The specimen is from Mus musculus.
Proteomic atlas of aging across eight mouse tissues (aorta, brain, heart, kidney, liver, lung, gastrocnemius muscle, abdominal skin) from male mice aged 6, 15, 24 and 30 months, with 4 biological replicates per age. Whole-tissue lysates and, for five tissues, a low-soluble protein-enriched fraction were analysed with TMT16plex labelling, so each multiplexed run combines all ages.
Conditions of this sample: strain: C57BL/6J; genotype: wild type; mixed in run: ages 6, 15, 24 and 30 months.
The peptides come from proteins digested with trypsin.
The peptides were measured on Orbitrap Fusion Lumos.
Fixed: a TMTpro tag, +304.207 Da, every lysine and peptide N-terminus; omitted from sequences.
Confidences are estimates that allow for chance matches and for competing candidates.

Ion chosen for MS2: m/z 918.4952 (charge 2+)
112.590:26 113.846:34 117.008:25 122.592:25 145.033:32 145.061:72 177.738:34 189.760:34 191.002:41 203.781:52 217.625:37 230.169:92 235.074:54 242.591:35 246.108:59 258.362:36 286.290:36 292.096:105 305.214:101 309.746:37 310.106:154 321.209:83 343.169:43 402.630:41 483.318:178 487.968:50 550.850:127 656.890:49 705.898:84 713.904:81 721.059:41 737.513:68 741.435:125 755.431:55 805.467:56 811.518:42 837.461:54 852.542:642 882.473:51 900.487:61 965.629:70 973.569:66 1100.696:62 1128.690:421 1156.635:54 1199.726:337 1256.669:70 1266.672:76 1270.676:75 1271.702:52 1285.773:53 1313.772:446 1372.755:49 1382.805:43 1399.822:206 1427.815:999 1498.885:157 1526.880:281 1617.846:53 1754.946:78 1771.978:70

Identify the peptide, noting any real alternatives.
#1 KDLYANNVM(ox)SG 99%

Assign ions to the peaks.
1427.815: b7
852.542: b2
1313.772: b6
1128.690: b4
1199.726: b5
1526.880: b8
1399.822: a7
1498.885: a8
310.106: y3
292.096: y3-18
305.214: whole tag
705.898: b7-17^2+
145.061: y2-18
965.629: b3
737.513: b1
1100.696: a4
246.108: y3-64
755.431: b8-17^2+
837.461: b9^2+
235.074: int. M(ox)S
1285.773: a6

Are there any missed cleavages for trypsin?
Number missed: 1, directly after K1.

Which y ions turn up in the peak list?
y3.

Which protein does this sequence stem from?
Actin, alpha skeletal muscle (Acta1, P68134), residues 293 to 303.